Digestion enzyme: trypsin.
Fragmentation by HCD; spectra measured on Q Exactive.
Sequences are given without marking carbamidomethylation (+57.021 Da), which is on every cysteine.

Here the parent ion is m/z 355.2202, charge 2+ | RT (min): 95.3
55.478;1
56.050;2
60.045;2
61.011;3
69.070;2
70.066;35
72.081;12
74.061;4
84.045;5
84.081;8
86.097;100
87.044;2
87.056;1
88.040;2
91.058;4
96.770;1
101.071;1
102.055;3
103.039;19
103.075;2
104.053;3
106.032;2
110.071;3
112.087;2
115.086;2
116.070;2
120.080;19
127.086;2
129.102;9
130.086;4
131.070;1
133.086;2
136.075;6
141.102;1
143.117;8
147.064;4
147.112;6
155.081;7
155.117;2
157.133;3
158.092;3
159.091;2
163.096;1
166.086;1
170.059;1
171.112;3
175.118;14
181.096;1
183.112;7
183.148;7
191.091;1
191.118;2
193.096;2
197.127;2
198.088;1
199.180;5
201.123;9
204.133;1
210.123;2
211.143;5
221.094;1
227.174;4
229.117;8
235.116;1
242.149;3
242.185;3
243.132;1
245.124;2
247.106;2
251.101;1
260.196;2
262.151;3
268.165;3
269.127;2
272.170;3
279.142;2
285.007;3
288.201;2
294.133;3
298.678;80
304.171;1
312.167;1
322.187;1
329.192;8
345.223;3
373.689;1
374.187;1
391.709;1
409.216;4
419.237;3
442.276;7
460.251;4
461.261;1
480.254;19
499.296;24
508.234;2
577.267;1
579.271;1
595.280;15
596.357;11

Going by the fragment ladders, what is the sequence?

With m/z 355.2202 and charge 2+, the precursor has a neutral mass of 708.426 Da.

y series (read from the C-terminus; start 19.018, water plus a proton):
y1 175.118: +156.100 = R
y2 272.170: +97.052 = P
y3 329.192: +57.022 = G
y4 442.276: +113.084 = L/I
y5 499.296: +57.020 = G
Delta (MH+ - last y): 210.14 = a gap that could be L/I + P

From the N-terminus, the b series, with one proton (1.007) as its origin:
b2 211.143: +210.136 = a gap that could be L/I + P
b3 268.165: +57.022 = G

That gives (210.136 Da)GLGPR; these steps do not settle the rest. L = Leu or Ile.

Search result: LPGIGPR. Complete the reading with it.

LP accounts for the 210.136 gap (calc. 210.137).
Calculated mass 708.428 Da; observed 708.426 Da.

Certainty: 0.99
Fragment assignments:
| m/z | ion |
|---|---|
| 70.066 | immonium P |
| 86.097 | immonium L/I |
| 112.087 | immonium R-17 |
| 127.086 | PG-28 internal |
| 143.117 | GI-28 internal |
| 155.081 | PG internal |
| 158.092 | y1-17 |
| 171.112 | GI internal |
| 175.118 | y1 |
| 183.148 | a2 |
| 211.143 | b2 |
| 268.165 | b3 |
| 272.170 | y2 |
| 298.678 | y6^2 |
| 312.167 | y3-17 |
| 329.192 | y3 |
| 442.276 | y4 |
| 499.296 | y5 |